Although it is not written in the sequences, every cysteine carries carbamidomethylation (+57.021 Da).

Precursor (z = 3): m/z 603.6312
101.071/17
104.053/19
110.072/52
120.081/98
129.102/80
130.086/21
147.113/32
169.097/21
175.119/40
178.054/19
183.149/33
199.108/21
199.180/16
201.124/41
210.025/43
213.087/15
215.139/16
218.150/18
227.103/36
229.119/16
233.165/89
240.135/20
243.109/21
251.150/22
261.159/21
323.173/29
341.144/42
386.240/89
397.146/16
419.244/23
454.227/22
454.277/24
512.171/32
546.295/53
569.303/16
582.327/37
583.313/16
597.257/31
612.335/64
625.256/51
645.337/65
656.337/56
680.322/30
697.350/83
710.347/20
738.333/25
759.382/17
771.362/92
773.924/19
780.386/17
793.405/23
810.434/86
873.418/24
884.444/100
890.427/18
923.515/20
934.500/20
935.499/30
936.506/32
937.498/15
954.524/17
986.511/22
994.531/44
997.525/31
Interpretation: NPEITHMLNNPELMR
Estimated probability: 99%
Formula: C76H125N23O24S2
Calculated mass: 1807.8709 Da
Mass error: +0.5 ppm
Share of listed intensity explained: 16%
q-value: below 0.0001
Identified fragments: 104.053 -> immonium M, 110.072 -> immonium H, 175.119 -> y1, 323.173 -> y5++, 341.144 -> b3, 419.244 -> y3, 454.227 -> b4, 645.337 -> y5, 759.382 -> y6, 873.418 -> y7, 986.511 -> y8

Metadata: The sample originates from Dreissena rostriformis bugensis. Protease for the digest: trypsin. The mass spectrometer was Q Exactive HF-X.